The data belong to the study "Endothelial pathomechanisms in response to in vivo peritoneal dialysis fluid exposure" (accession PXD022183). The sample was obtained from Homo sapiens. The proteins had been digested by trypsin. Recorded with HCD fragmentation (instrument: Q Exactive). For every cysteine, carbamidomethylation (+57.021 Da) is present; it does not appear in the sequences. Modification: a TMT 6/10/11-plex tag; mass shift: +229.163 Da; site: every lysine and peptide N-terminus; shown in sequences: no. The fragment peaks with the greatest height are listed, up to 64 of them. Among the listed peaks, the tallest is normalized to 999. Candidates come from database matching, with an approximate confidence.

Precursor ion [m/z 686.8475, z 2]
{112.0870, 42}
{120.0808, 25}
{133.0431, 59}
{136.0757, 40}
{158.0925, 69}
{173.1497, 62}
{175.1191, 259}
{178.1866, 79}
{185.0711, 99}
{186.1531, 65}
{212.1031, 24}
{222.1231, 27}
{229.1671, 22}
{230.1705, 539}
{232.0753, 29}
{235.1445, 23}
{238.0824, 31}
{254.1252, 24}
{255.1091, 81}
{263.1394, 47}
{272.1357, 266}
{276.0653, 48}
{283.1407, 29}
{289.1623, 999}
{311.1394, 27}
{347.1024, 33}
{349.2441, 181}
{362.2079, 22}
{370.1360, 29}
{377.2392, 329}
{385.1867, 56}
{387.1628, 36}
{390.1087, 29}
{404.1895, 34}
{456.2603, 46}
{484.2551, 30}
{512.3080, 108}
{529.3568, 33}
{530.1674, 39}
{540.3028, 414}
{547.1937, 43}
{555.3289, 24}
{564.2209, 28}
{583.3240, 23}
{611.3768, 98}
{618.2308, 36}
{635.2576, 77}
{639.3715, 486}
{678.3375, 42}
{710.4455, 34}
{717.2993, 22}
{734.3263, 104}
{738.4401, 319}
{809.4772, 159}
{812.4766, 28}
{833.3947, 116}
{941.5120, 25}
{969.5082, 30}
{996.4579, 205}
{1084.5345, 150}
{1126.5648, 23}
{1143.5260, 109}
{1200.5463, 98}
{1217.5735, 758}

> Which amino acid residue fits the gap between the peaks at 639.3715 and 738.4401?
The gap comes to 99.0686. The residue that fits is valine (V), residue mass 99.0684.

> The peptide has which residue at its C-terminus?
Arginine [R].

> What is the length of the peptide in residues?
A total of 9 residues.

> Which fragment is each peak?
175.1191 [y1 +R], 289.1623 [y2 +N], 404.1895 [y3 +D], 564.2209 [y4 +C], 635.2576 [y5 +A], 734.3263 [y6 +V], 833.3947 [y7 +V], 996.4579 [y8 +Y], 377.2392 [b1 +F], 540.3028 [b2 +Y], 639.3715 [b3 +V], 738.4401 [b4 +V], 809.4772 [b5 +A], 969.5082 [b6 +C], 1084.5345 [b7 +D], 158.0925 [y1-NH3], 272.1357 [y2-NH3], 387.1628 [y3-NH3], 547.1937 [y4-NH3], 618.2308 [y5-NH3], 717.2993 [y6-NH3], 349.2441 [a1], 512.3080 [a2], 611.3768 [a3], 710.4455 [a4], 941.5120 [a6], 678.3375 [precursor-NH3(2+)], 232.0753 [int AC], 235.1445 [int YV-CO], 263.1394 [int YV], 276.0653 [int CD], 347.1024 [int ACD], 362.2079 [int YVV], 390.1087 [int CDN], 112.0870 [R-NH3 immonium], 120.0808 [F immonium], 133.0431 [C(cam) immonium], 136.0757 [Y immonium], 230.1705 [whole tag]

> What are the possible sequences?
FYVVACDNR
Probability: 99%
Not ruled out: none close

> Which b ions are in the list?
b1, b2, b3, b4, b5, b6 and b7.

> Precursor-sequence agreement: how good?
The error is -0.3 ppm, given a calculated m/z of 686.8477.